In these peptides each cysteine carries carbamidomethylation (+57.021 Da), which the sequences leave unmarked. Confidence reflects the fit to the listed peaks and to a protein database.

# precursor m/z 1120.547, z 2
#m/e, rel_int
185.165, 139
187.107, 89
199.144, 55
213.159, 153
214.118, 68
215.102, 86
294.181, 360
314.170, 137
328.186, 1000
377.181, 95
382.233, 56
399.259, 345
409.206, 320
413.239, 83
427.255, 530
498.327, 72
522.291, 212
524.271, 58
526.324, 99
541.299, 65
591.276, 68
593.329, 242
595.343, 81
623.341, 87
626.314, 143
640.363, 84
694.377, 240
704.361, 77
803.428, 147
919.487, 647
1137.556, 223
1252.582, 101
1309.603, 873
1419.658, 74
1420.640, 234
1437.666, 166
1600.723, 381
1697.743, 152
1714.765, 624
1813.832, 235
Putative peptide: VLDVVNYQGDW[+31.9898]PQTAIDFK (prob. 90%)
Chemical formula: C102H150N24O33
Backbone bonds with an ion: 15 of 18
Measured neutral mass: 2239.079 Da
Labelled peaks:
  185.17 a2
  187.11 int. DV-CO
  199.14 int. VV
  213.16 b2
  214.12 int. VN
  215.10 int. DV
  294.18 y2
  314.17 int. DVV
  328.19 b3
  377.18 int. VNY
  399.26 a4
  409.21 y3
  427.26 b4
  498.33 a5
  522.29 y4
  526.32 b5
  593.33 y5
  623.34 b6-NH3
  626.31 int. PQTAID
  640.36 b6
  694.38 y6
  803.43 b7
  919.49 y8
  1137.56 y9
  1252.58 y10
  1309.60 y11
  1419.66 y12-H2O
  1420.64 y12-NH3
  1437.67 y12
  1600.72 y13
  1697.74 y14-NH3
  1714.77 y14
  1813.83 y15

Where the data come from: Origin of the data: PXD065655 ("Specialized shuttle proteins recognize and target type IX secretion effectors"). Taxonomy: Flavobacterium johnsoniae. Experimental condition: strain: CJ1827 (streptomycin-resistant derivative of ATCC 17061); material: cell lysate; medium: Casitone Yeast Extract (CYE); extract: anti-GFP co-immunoprecipitation after DSSO cross-linking. Protease for the digest: trypsin. Data were collected on Q Exactive Plus. Where isotope peaks gave a fragment's charge, it was converted to its singly charged m/z.